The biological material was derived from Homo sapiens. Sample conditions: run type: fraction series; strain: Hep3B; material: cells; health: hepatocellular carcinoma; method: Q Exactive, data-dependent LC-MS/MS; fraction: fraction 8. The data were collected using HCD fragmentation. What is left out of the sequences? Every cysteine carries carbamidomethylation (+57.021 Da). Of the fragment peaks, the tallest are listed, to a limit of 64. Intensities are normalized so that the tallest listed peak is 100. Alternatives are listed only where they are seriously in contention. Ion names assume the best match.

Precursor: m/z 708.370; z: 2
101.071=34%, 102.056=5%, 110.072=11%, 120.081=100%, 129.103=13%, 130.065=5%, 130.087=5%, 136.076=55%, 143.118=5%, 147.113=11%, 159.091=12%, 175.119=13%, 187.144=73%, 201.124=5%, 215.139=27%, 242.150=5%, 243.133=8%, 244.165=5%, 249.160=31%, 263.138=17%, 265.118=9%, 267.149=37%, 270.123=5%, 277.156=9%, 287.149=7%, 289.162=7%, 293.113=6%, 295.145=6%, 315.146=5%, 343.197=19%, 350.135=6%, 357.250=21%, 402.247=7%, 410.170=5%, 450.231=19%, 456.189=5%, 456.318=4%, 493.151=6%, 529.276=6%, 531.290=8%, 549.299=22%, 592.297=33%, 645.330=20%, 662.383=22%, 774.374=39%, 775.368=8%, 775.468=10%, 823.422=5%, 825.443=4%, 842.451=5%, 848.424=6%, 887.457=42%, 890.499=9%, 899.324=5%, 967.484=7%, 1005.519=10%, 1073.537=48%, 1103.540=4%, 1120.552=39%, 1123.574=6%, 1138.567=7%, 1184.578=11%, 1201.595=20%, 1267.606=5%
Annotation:
m/z 175.119: y1 +R
m/z 289.162: y2 +N
m/z 402.247: y3 +L
m/z 531.290: y4 +E
m/z 645.330: y5 +N
m/z 774.374: y6 +E
m/z 887.457: y7 +L
m/z 1073.537: y8 +W
m/z 1201.595: y9 +Q
m/z 215.139: b2 +TI
m/z 343.197: b3 +Q
m/z 529.276: b4 +W
m/z 1184.578: y9-NH3
m/z 592.297: y9-H2O^2
m/z 187.144: a2
m/z 101.071: imm Q
m/z 102.056: imm E
m/z 159.091: imm W
Top hit: TIQWLENELNR
ID confidence: near certain
Formula: C62H98N18O20; Explained intensity: 41%; Backbone bonds with an ion: 9 of 10; Source protein: Kinesin-1 heavy chain (KIF5B, P33176); Observed mass: 1414.725 Da